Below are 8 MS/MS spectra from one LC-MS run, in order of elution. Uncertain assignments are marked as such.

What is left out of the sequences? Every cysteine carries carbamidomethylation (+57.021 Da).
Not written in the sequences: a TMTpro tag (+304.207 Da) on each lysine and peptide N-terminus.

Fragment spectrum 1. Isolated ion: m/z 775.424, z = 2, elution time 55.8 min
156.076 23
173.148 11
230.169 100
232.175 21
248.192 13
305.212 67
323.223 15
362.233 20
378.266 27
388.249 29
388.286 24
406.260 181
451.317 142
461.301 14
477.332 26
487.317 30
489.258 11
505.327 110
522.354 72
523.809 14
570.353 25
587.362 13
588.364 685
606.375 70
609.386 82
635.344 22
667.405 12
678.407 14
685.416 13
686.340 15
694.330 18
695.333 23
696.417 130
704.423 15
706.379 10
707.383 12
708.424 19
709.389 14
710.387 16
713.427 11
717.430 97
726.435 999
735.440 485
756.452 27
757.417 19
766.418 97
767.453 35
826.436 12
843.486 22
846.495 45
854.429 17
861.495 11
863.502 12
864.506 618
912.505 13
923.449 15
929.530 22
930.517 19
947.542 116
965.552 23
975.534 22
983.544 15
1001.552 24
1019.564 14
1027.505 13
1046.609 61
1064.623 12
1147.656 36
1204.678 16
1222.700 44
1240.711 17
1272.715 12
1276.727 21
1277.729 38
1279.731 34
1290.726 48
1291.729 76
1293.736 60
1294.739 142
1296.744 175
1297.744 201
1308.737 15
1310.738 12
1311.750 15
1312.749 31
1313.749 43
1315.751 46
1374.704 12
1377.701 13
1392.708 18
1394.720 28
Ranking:
* TVT(ph)PASSAK: 99%
Modifications: phosphorylation on T3
Backbone bonds with an ion: 8 of 8
Fragment ions: 305.21 [intact tag], 378.27 [a1], 406.26 [b1], 451.32 [y1], 477.33 [a2], 487.32 [b2-H2O], 505.33 [b2], 522.35 [y2], 523.81 [y8-H3PO4^2], 588.36 [b3-H3PO4], 609.39 [y3], 678.41 [y4-H2O], 685.42 [b4-H3PO4], 686.34 [b3], 696.42 [y4], 726.44 [precursor-H3PO4^2], 756.45 [b5-H3PO4], 766.42 [precursor-H2O^2], 767.45 [y5], 826.44 [a5], 843.49 [b6-H3PO4], 846.50 [y6-H2O], 854.43 [b5], 864.51 [y6], 923.45 [b6-H2O], 930.52 [b7-H3PO4], 947.54 [y7-H3PO4], 1001.55 [b8-H3PO4], 1027.51 [y7-H2O], 1046.61 [y8-H3PO4]

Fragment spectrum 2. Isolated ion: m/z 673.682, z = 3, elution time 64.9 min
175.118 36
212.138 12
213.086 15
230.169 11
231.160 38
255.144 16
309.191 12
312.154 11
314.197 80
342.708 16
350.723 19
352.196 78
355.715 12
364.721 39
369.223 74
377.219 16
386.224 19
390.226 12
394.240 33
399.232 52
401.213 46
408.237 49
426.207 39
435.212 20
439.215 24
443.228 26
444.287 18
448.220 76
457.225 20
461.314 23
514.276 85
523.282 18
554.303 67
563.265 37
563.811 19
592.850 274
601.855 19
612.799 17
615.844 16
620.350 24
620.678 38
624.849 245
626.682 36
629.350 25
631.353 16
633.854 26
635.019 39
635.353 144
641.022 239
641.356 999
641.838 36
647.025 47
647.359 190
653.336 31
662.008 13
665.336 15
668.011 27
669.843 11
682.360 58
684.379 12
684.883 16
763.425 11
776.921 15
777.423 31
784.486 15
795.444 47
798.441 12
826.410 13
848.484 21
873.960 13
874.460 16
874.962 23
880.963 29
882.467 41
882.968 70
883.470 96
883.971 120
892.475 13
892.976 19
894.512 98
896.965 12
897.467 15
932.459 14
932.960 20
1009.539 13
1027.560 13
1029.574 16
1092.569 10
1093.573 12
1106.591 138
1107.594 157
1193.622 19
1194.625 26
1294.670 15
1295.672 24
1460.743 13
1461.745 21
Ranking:
* RPS(ph)TSPDVLQGQPPR: 98%
Modifications: phosphorylation on S3
Backbone bonds with an ion: 11 of 14
Fragment ions: 175.12 [y1], 231.16 [b1^2], 255.14 [y2-NH3], 312.15 [int PDV], 314.20 [b3-H3PO4^2], 352.20 [y3-NH3], 364.72 [b4-H3PO4^2], 369.22 [y3], 408.24 [b5-H3PO4^2], 448.22 [b5-H2O^2], 457.23 [b5^2], 461.31 [b1], 514.28 [b7-H3PO4^2], 554.30 [y5], 563.27 [b7^2], 563.81 [b8-H3PO4^2], 612.80 [b8^2], 620.35 [b9-H3PO4^2], 641.02 [precursor-H3PO4^3], 665.34 [y6-NH3], 668.01 [precursor-NH3^3], 682.36 [y6], 684.38 [b10-H3PO4^2], 684.88 [b10-H3PO4^2 isotope], 776.92 [b12-H3PO4^2], 795.44 [y7], 826.41 [b4], 894.51 [y8], 1009.54 [y9], 1106.59 [y10], 1107.59 [y10 isotope], 1193.62 [y11], 1194.63 [y11 isotope], 1294.67 [y12], 1460.74 [y14-H3PO4], 1461.75 [y14-H3PO4 isotope]

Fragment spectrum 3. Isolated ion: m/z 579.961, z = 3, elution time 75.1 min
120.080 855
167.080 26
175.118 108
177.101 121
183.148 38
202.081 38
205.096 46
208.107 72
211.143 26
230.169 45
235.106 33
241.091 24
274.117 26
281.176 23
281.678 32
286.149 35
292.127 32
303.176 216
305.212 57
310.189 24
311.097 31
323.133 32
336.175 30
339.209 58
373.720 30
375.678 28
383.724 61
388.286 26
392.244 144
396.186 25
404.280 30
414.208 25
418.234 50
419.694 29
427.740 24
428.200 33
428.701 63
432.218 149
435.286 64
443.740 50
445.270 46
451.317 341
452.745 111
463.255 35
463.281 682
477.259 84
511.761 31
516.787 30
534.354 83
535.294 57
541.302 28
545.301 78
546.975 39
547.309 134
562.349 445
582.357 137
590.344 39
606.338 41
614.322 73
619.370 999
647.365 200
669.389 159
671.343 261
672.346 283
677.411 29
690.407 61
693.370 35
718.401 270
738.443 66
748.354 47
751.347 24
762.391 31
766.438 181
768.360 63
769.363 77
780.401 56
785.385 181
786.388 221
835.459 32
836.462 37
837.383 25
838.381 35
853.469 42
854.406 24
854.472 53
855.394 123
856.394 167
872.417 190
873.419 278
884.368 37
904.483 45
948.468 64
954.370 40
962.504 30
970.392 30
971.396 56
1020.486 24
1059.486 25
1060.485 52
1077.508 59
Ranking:
* GDLGASS(ph)PSMK: 80%
* GDLGAS(ph)SPSMK: 20%
These differ only in where the modification sits.
Fragment ions, taking the likeliest candidate: 305.21 [intact tag], 383.72 [y4^2], 418.23 [y5-H3PO4^2], 451.32 [y1], 477.26 [b2], 562.35 [a3], 582.36 [y2], 590.34 [b3], 619.37 [a4], 647.37 [b4], 669.39 [y3], 690.41 [a5], 718.40 [b5], 766.44 [y4], 835.46 [y5-H3PO4]

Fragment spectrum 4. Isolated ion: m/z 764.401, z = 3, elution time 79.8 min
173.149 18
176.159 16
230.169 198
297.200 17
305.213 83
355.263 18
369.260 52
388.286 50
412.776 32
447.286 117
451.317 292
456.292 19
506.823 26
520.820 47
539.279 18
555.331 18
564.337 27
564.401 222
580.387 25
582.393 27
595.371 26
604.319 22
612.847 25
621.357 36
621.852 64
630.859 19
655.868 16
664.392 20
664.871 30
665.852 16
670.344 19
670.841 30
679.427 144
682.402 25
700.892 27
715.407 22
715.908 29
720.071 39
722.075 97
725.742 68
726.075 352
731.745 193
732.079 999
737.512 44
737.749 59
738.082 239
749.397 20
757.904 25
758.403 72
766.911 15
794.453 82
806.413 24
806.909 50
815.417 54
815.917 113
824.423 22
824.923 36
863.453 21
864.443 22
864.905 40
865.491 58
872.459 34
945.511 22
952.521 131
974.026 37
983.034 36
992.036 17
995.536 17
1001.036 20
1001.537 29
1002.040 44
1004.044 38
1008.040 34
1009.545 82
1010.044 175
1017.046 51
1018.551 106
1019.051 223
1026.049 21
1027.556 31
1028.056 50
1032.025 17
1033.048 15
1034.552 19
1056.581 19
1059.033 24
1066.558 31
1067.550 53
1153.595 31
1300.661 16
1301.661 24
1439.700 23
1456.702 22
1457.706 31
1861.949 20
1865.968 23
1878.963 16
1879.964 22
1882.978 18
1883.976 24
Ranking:
* KSS(ph)FSNSADDIK: 85%
Modifications: phosphorylation on S3
Backbone bonds with an ion: 11 of 11
Fragment ions: 305.21 [intact tag], 369.26 [b1^2], 412.78 [b2^2], 447.29 [b3-H3PO4^2], 451.32 [y1], 520.82 [b4-H3PO4^2], 564.34 [b5-H3PO4^2], 564.40 [y2], 604.32 [b5-H2O^2], 621.36 [b6-H3PO4^2], 664.87 [b7-H3PO4^2], 670.34 [b6^2], 670.84 [b6^2 isotope], 679.43 [y3], 731.75 [precursor-H3PO4^3], 737.51 [b1], 757.90 [b9-H3PO4^2], 758.40 [precursor-H2O^3], 794.45 [y4], 815.42 [b10-H3PO4^2], 865.49 [y5], 952.52 [y6], 1066.56 [y7], 1153.60 [y8], 1300.66 [y9], 1301.66 [y9 isotope]

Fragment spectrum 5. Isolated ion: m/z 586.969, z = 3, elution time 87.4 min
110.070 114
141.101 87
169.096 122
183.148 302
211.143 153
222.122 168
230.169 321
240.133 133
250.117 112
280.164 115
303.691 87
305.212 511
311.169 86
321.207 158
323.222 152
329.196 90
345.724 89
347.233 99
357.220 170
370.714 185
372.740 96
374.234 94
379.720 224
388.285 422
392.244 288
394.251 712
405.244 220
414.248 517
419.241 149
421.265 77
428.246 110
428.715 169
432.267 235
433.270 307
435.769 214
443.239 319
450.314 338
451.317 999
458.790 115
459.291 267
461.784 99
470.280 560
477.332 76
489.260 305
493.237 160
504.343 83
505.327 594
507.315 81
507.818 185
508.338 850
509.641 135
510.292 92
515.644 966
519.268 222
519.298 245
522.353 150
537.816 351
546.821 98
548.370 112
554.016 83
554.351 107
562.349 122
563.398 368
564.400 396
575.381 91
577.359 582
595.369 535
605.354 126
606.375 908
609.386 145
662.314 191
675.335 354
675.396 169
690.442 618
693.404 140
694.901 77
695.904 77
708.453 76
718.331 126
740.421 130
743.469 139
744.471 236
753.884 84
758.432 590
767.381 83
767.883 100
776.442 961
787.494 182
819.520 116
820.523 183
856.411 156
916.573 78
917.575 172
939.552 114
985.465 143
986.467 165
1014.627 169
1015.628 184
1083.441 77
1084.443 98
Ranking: not identified

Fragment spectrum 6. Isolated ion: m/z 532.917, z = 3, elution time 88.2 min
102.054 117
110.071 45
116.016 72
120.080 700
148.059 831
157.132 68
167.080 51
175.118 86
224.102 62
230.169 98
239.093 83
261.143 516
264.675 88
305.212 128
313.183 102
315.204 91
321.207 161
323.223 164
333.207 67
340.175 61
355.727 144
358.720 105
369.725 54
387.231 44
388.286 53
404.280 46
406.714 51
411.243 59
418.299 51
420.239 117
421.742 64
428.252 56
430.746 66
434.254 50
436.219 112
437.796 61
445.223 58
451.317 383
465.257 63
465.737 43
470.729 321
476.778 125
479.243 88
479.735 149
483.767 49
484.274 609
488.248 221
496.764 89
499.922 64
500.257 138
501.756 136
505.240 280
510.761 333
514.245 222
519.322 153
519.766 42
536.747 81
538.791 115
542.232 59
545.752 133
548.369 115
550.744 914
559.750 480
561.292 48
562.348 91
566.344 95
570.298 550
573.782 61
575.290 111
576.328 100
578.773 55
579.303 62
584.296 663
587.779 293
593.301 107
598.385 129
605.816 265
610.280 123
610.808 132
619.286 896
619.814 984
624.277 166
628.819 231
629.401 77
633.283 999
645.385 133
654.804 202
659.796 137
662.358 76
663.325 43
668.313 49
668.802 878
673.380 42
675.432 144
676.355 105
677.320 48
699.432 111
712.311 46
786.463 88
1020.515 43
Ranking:
* RVS(ph)SGSCFALE: 75%
* RVSS(ph)GSCFALE: 20%
These differ only in where the modification sits.
Fragment ions, taking the likeliest candidate: 102.05 [immonium E], 120.08 [immonium F], 148.06 [y1], 261.14 [y2], 305.21 [intact tag], 315.20 [b3-H3PO4^2], 358.72 [b4-H3PO4^2], 387.23 [b5-H3PO4^2], 430.75 [b6-H3PO4^2], 436.22 [b5^2], 470.73 [b6-H2O^2], 479.24 [y4], 479.74 [b6^2], 500.26 [precursor-H3PO4^3], 510.76 [b7-H3PO4^2], 550.74 [b7-H2O^2], 559.75 [b7^2], 584.30 [b8-H3PO4^2], 619.81 [b9-H3PO4^2], 624.28 [b8-H2O^2], 629.40 [b3-H3PO4], 633.28 [b8^2], 659.80 [b9-H2O^2], 668.80 [b9^2], 676.36 [b10-H3PO4^2], 1020.52 [b7-H3PO4]

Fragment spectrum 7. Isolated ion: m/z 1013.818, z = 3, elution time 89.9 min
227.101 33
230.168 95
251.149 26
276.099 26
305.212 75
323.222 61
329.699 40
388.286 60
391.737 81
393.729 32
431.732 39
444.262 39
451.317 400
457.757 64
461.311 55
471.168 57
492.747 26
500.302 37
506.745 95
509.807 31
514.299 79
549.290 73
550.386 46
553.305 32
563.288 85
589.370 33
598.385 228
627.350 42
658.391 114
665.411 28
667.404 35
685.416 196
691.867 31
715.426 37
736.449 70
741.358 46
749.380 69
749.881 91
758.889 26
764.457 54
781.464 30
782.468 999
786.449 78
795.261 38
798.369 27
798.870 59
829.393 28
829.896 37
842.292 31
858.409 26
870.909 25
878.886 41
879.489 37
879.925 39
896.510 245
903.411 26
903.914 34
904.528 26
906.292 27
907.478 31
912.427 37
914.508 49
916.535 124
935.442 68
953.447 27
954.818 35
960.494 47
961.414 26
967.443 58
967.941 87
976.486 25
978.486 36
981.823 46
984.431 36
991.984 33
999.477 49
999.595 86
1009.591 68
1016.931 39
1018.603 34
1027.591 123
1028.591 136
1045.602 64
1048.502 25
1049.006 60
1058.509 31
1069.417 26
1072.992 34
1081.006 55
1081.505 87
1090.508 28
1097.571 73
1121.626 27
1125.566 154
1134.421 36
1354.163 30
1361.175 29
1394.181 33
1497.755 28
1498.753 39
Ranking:
* RQS(ph)QQLPEEDCM(ox)QLNPSFK: 99%
Modifications: phosphorylation on S3 and oxidation on M12
Backbone bonds with an ion: 11 of 18
Fragment ions: 227.10 [int PE], 276.10 [int M(ox)Q], 305.21 [intact tag], 329.70 [b3-H3PO4^2], 391.74 [y4^2], 393.73 [b4-H3PO4^2], 451.32 [y1], 457.76 [b5-H3PO4^2], 461.31 [b1], 471.17 [int PEED], 506.75 [b5^2], 514.30 [b6-H3PO4^2], 563.29 [b6^2], 589.37 [b2], 598.39 [y2], 627.35 [b8-H3PO4^2], 658.39 [b3-H3PO4], 667.40 [y3-H2O], 685.42 [y3], 691.87 [b9-H3PO4^2], 749.38 [b10-H3PO4^2], 749.88 [b10-H3PO4^2 isotope], 764.46 [y4-H2O], 782.47 [y4], 786.45 [b4-H3PO4], 798.37 [b10^2], 829.39 [b11-H3PO4^2], 829.90 [b11-H3PO4^2 isotope], 879.49 [y5-NH3], 896.51 [y5], 914.51 [b5-H3PO4], 1009.59 [y6], 1027.59 [b6-H3PO4], 1028.59 [b6-H3PO4 isotope], 1097.57 [a6], 1125.57 [b6], 1497.76 [b10-H3PO4], 1498.75 [b10-H3PO4 isotope]

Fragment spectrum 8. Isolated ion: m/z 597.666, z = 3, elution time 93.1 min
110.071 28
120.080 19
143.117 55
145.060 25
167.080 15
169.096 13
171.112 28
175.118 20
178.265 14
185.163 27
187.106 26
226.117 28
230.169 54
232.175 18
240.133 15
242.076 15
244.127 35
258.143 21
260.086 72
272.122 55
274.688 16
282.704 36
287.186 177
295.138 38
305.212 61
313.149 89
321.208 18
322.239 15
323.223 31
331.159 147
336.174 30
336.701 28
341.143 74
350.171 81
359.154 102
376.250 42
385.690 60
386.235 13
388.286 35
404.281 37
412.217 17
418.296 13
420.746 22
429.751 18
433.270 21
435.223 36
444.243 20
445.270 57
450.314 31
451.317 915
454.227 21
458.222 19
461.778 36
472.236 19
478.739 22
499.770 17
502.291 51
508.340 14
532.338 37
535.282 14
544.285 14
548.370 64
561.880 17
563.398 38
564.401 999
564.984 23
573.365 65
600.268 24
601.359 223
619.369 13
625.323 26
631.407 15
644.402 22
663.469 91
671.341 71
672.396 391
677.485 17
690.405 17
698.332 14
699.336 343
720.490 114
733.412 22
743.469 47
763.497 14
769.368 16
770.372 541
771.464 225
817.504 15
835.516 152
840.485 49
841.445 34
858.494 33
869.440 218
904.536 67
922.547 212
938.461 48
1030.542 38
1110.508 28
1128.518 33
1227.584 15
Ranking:
* AS(ph)GVAVSDGVIK: 99%
Modifications: phosphorylation on S2
Backbone bonds with an ion: 10 of 11
Fragment ions: 143.12 [int VA-CO], 169.10 [int VS-H2O], 171.11 [int VA], 187.11 [int VS], 240.13 [int AVS-H2O], 242.08 [int SDG-H2O], 258.14 [int AVS], 260.09 [int SDG], 272.12 [int DGV], 282.70 [y2^2], 305.21 [intact tag], 359.15 [int VSDG], 376.25 [b1], 445.27 [b2-H3PO4], 451.32 [y1], 461.78 [y6^2], 502.29 [b3-H3PO4], 564.40 [y2], 600.27 [b3], 601.36 [b4-H3PO4], 663.47 [y3], 671.34 [a4], 672.40 [b5-H3PO4], 699.34 [b4], 720.49 [y4], 770.37 [b5], 771.46 [b6-H3PO4], 817.50 [y5-H2O], 835.52 [y5], 841.45 [a6], 858.49 [b7-H3PO4], 869.44 [b6], 904.54 [y6-H2O], 922.55 [y6], 938.46 [b7-H2O], 1030.54 [b9-H3PO4], 1110.51 [b9-H2O], 1128.52 [b9], 1227.58 [b10]

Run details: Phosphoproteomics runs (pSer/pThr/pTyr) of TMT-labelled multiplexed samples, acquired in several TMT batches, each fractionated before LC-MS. Sample details: fraction: 6. The proteins had been digested by trypsin. Fragmentation type: HCD.